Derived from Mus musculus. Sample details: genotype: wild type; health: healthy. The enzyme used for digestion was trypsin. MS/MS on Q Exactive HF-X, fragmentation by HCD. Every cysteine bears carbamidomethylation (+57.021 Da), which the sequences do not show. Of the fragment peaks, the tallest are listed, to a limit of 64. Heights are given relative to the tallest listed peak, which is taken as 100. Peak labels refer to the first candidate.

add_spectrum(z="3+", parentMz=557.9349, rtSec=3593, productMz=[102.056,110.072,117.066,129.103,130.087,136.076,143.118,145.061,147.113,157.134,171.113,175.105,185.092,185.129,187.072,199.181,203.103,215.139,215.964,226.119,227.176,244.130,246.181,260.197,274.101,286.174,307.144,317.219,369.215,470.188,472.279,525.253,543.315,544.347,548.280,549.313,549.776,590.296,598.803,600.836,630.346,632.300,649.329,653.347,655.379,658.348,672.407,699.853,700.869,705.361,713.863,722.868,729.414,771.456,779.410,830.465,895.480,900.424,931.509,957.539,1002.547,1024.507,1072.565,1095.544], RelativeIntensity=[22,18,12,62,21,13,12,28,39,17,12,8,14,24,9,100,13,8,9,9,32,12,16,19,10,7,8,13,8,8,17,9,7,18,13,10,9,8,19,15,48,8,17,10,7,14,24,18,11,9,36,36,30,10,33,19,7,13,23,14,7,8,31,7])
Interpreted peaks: [(147.113, "y(1) +K"), (307.144, "y(2) +C"), (525.253, "y(4) +AF"), (653.347, "y(5) +K"), (895.480, "y(7) +EI"), (1024.507, "y(8) +E"), (1095.544, "y(9) +A"), (548.280, "y(9)(2+)"), (598.803, "y(10)(2+) +T"), (649.329, "y(11)(2+) +T"), (699.853, "y(12)(2+) +T"), (145.061, "b(2) +SG"), (274.101, "b(3) +E"), (129.103, "y(1)-H2O"), (130.087, "y(1)-NH3"), (590.296, "y(10)-NH3(2+)"), (117.066, "a(2)"), (102.056, "imm(E)")]
First choice: SGETTTAEEIKAFCK (0.99)
Chemical formula: C70H114N18O27S; Theoretical neutral mass: 1670.7822 Da; Precursor mass error: +0.4 ppm; Bond coverage: 11 of 14; Protein's organism: Mus musculus
Apparently also in the isolation window: LATTVSAPDLK, charge 2, m/z 558.32; its peaks: b(2) 185.129, y(2) 260.197, b(3) 286.174, y(4) 472.279, y(5) 543.315, y(6) 630.346, y(7) 729.414, y(8) 830.465, y(9) 931.509, y(10) 1002.547